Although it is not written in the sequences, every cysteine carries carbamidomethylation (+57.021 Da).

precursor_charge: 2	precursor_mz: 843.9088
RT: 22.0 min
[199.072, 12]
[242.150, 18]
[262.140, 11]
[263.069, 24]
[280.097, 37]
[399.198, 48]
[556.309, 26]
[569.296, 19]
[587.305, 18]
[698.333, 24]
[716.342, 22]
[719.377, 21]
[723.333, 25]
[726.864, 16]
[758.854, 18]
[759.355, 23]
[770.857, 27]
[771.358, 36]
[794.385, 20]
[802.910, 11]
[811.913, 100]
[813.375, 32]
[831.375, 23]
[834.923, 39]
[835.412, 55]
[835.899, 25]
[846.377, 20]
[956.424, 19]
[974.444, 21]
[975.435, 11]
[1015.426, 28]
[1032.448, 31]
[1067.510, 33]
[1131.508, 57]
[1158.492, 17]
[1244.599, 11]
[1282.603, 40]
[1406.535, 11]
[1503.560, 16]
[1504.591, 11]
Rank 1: VAASNIVQM[Oxidation]KDDHDK
Match confidence: 99%
Modifications: oxidation on M9; Molecular formula: C69H115N21O26S; Explained intensity: 50%; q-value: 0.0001; Protein match: Proteasome subunit beta type-2 (PSMB2, P49721); Taxon: Homo sapiens; Observed mass: 1685.803 Da
What each peak is: 242.150 -> b3, 262.140 -> y2, 399.198 -> y3, 556.309 -> b6, 587.305 -> b11 2+, 723.333 -> y12 2+, 758.854 -> y13 2+, 759.355 -> y13 2+ isotope, 770.857 -> b14 2+, 771.358 -> b14 2+ isotope, 794.385 -> y14 2+, 811.913 -> p-CH4SO 2+, 1015.426 -> y8-NH3, 1032.448 -> y8, 1067.510 -> y9-CH4SO, 1131.508 -> y9, 1244.599 -> y10

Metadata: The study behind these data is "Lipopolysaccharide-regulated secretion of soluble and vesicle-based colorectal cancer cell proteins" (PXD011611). The sample was sourced from Homo sapiens. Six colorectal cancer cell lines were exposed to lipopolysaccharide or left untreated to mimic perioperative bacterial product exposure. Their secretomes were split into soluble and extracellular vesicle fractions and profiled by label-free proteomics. Experimental condition: health: colorectal cancer. Digest: trypsin. The measurements used Q Exactive as the mass spectrometer and HCD for fragmentation.